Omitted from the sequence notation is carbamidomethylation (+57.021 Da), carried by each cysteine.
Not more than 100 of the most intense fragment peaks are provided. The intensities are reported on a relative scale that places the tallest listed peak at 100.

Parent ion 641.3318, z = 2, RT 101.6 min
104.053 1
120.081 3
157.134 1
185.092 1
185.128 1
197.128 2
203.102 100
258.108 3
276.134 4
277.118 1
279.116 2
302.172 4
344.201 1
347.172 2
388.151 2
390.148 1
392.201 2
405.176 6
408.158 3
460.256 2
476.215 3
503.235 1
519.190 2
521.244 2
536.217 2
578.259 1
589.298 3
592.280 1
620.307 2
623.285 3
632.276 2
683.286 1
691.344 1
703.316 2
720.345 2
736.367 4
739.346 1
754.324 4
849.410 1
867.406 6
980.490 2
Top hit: LAFQEFMIVPS (0.99)
Calculated monoisotopic mass: 1280.6475 Da | Explained intensity: 86% | Backbone bonds with an ion: 7 of 10 | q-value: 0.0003 | Species: Sordaria macrospora
Peak identities:
M immonium	104.053
F immonium	120.081
a2	157.134
y2-H2O	185.092
b2	185.128
internal VP	197.128
y2	203.102
internal QE	258.108
internal FQ	276.134
internal EF	277.118
internal FM	279.116
y3	302.172
internal MIV	344.201
internal AFQ	347.172
internal EFM-H2O	390.148
internal FMI	392.201
internal FQE	405.176
internal EFM	408.158
b4	460.256
internal AFQE	476.215
internal EFMI	521.244
internal QEFM	536.217
b5	589.298
b6	736.367
b7	867.406
b8	980.490

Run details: The sample under study is from Sordaria macrospora. Recorded for this sample: strain: R19027 (wild type); genotype: wild type; genome: PRJNA391581; material: mycelium; time: 7 days; medium: BMM liquid medium; method: trypsin digestion, pH 8. Cleaved with trypsin.